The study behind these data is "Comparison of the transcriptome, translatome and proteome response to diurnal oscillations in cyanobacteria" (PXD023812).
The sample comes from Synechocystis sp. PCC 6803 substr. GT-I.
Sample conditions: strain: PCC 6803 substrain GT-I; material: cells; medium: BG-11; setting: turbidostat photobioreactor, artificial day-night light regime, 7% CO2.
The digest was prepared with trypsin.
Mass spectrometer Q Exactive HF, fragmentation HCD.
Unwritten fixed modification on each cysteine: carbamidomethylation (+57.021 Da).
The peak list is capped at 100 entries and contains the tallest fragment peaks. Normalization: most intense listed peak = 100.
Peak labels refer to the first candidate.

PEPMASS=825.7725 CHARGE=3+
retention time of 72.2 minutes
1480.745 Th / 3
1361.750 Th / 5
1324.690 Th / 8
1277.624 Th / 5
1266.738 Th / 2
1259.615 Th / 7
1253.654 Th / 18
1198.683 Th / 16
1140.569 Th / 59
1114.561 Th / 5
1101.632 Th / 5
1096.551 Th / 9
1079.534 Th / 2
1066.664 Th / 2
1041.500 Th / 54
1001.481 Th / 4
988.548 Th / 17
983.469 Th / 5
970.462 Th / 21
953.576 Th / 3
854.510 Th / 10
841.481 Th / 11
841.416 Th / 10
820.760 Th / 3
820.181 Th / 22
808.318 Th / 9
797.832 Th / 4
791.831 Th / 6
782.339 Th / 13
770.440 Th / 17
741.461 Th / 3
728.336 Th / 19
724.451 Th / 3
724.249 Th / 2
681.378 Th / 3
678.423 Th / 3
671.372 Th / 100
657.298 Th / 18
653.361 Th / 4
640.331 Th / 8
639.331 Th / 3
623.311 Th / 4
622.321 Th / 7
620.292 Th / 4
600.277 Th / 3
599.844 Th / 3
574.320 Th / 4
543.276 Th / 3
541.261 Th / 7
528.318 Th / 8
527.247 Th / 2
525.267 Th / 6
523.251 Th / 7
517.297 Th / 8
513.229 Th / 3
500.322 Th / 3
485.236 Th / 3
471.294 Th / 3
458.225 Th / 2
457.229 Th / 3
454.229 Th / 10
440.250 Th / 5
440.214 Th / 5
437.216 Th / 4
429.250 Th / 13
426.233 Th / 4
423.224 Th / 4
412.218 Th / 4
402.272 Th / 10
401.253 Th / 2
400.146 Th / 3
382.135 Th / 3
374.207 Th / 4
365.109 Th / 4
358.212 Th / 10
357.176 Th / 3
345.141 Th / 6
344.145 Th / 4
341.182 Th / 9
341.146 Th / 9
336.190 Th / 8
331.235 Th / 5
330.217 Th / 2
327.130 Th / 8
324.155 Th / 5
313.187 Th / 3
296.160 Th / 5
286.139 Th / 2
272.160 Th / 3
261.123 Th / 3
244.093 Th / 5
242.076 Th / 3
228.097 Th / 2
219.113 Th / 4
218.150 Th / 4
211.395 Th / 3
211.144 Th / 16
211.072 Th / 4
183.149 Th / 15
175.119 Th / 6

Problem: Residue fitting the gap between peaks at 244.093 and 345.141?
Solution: The interval measures 101.048 and matches threonine (T), residue mass 101.048.

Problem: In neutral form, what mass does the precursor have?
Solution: The calculation (m/z − 1.00728) × 3 returns 2474.296 Da.

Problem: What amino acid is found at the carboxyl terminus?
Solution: Residue: lysine (K).

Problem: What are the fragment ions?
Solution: y2 +AK 218.15, y3 +I 331.24, y4 +A 402.27, y5 +N(deam) 517.30, y6 +G 574.32, y7 +P 671.37, y7++ 336.19, y8 +V 770.44, y9 +A 841.48, y10 +F 988.55, y11 +L 1101.63, y12 +P 1198.68, y12++ 599.84, y13 +Y 1361.75, y13++ 681.38, b2 +EN 244.09, b3 +T 345.14, b4 +L 458.23, b9 1001.48, b10 +I 1114.56, b11 +Y 1277.62, b3-H2O 327.13, b4-H2O 440.21, b5-H2O 541.26, b6-H2O 640.33, b9-H2O 983.47, b10-H2O 1096.55, b11-H2O 1259.62, int(PGN(deam)A) 341.15, int(N(deam)DL) 344.15, int(GN(deam)AI) 357.18, int(PLF) 358.21, int(IYP) 374.21, int(PLFA) 429.25, int(PGN(deam)AI) 454.23, int(N(deam)DLI) 457.23, int(PGN(deam)AIA) 525.27, int(PLFAV) 528.32

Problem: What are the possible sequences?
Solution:
#1 ENTLTVN(deam)DLIYPLFAVPGN(deam)AIAK [95%]

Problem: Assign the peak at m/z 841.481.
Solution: The peak at m/z 841.481 is the ion y9, which here means the last 9 residues (AVPGNAIAK), charge 1+.

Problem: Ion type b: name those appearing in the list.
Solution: b2, b3, b4, b9, b10 and b11.

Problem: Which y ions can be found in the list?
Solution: y2, y3, y4, y5, y6, y7, y8, y9, y10, y11, y12 and y13.

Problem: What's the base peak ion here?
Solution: m/z 671.372 is due to y7, that is, the last 7 residues (PGNAIAK), charge 1+.